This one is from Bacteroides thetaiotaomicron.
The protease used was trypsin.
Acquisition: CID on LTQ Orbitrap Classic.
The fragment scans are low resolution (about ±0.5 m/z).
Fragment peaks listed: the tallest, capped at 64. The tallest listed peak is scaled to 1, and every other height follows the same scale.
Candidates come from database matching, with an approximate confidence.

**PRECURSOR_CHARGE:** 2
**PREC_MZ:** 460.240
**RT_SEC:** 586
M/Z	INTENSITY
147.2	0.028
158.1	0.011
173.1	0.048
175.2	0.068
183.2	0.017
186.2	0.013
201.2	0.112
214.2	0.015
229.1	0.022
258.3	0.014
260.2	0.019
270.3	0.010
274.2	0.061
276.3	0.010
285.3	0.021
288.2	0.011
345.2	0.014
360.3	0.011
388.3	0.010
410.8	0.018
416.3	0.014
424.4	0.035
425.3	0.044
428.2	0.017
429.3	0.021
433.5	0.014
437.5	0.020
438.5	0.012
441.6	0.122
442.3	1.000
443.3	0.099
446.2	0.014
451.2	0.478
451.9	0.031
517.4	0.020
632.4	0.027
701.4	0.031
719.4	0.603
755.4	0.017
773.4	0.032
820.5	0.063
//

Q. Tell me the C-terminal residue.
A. Residue: lysine (K).

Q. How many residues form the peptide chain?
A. Its length is 8 residues.

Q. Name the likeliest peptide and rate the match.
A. VTSDEQIK
Assignment confidence: 99%

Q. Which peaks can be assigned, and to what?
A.
- 147.2: y1
- 632.4: y5
- 719.4: y6
- 820.5: y7
- 201.2: b2
- 773.4: b7
- 701.4: y6-H2O
- 173.1: a2
- 451.2: parent-H2O++

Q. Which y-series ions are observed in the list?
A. y1, y5, y6 and y7.